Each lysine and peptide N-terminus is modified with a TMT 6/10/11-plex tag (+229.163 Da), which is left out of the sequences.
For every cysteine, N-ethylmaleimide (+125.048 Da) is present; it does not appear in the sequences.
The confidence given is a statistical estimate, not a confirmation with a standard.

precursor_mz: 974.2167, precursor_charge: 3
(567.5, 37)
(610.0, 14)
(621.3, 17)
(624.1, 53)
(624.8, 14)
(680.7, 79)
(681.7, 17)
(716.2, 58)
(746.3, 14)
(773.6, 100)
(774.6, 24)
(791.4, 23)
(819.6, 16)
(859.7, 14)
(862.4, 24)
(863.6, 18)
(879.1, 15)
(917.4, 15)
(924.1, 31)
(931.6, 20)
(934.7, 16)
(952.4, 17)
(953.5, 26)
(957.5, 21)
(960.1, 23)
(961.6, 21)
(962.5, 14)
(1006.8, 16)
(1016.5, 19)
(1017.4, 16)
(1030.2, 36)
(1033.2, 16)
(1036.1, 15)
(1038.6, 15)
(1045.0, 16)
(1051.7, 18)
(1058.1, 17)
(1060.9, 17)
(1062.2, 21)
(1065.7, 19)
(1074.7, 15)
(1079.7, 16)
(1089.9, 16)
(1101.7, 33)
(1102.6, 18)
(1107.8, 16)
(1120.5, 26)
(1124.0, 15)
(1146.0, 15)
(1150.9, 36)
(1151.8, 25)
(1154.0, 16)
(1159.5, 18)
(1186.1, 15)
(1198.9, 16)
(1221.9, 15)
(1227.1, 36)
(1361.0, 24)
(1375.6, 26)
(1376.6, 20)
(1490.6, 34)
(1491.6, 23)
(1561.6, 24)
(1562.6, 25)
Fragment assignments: 567.5 b10^2+, 621.3 y4, 624.1 b11^2+, 680.7 b12^2+, 716.2 b13^2+, 773.6 b14^2+, 791.4 y6, 859.7 b16^2+, 862.4 y7, 924.1 b17^2+, 1006.8 y19^2+, 1030.2 b19^2+, 1065.7 b20^2+, 1074.7 y9, 1150.9 b22^2+, 1375.6 y12, 1376.6 y12 M+1, 1490.6 y13, 1491.6 y13 M+1, 1561.6 y14, 1562.6 y14 M+1
Ranked matches:
* LRPGLAAGPALIAN[Deamidated]GDELVAAVWPYR (very strong)
Elemental formula: C132[13C]4H215N34[15N]O36
Monoisotopic mass: 2919.6174 Da
Intensity explained: 47%
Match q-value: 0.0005
Observed mass: 2919.628 Da
Order not fixed by the main ion series: L1-A7, G8-A10, G15-D16, L18-V19, A21-V22, W23-R26

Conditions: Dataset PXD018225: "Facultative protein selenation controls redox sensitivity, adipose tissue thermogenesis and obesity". This one is from Mus musculus. The digest was prepared with trypsin. Fragmentation was carried out by CID, with LTQ Orbitrap Velos as the instrument. Fragment m/z values are accurate only to about 0.5.